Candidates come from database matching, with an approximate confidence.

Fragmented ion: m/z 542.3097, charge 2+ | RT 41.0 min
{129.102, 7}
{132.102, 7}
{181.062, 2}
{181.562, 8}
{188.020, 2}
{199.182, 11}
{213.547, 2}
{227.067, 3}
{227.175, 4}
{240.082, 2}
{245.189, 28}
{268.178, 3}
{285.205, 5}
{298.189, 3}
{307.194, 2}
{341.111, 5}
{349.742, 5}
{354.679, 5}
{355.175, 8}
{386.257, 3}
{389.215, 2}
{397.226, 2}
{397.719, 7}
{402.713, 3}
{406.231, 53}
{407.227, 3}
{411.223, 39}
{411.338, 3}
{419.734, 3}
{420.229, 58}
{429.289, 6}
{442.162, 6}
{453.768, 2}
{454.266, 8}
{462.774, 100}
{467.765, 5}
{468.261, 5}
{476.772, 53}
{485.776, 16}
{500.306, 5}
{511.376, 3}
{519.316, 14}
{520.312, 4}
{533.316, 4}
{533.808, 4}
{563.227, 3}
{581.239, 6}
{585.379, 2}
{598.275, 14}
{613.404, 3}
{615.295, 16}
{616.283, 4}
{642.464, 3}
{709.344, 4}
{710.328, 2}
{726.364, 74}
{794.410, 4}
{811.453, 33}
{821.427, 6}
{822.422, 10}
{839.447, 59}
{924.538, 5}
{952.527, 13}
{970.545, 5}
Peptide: [Gln->pyro-Glu]-QDNTRKIII [near certain, 99%]
Modified residues: cyclisation to pyroglutamate on the N-terminus
Elemental formula: C47H82N14O15
Monoisotopic mass: 1082.6084 Da
Share of listed intensity explained: 60%
Bonds covered: 7 of 8
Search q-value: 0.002
Species: Homo sapiens
Residues the ladder does not order: Q1-D2
Annotation:
{129.102, 7} ?
{132.102, 7} y1
{181.062, 2} ?
{181.562, 8} ?
{188.020, 2} ?
{199.182, 11} ?
{213.547, 2} ?
{227.067, 3} b2
{227.175, 4} ?
{240.082, 2} ?
{245.189, 28} y2
{268.178, 3} ?
{285.205, 5} internal RK
{298.189, 3} ?
{307.194, 2} ?
{341.111, 5} b3
{349.742, 5} ?
{354.679, 5} b6-H2O 2+
{355.175, 8} b6-NH3 2+
{386.257, 3} internal TRK
{389.215, 2} ?
{397.226, 2} ?
{397.719, 7} ?
{402.713, 3} ?
{406.231, 53} ?
{407.227, 3} ?
{411.223, 39} b7-H2O 2+
{411.338, 3} ?
{419.734, 3} ?
{420.229, 58} b7 2+
{429.289, 6} y7 2+
{442.162, 6} b4
{453.768, 2} ?
{454.266, 8} ?
{462.774, 100} ?
{467.765, 5} b8-H2O 2+
{468.261, 5} b8-NH3 2+
{476.772, 53} b8 2+
{485.776, 16} ?
{500.306, 5} ?
{511.376, 3} internal RKII
{519.316, 14} ?
{520.312, 4} ?
{533.316, 4} precursor-H2O 2+
{533.808, 4} precursor-NH3 2+
{563.227, 3} ?
{581.239, 6} b5-NH3
{585.379, 2} ?
{598.275, 14} b5
{613.404, 3} ?
{615.295, 16} ?
{616.283, 4} ?
{642.464, 3} y5
{709.344, 4} b6-NH3
{710.328, 2} ?
{726.364, 74} b6
{794.410, 4} ?
{811.453, 33} a7
{821.427, 6} b7-H2O
{822.422, 10} b7-NH3
{839.447, 59} b7
{924.538, 5} a8
{952.527, 13} b8
{970.545, 5} ?

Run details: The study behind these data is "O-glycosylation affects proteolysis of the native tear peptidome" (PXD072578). The origin of the sample is Homo sapiens. Sample details: material: tear fluid; extract: endogenous peptides (10 kDa filtrate). Protease: none. The mass spectrometer used was Orbitrap Eclipse, with HCD as the fragmentation method.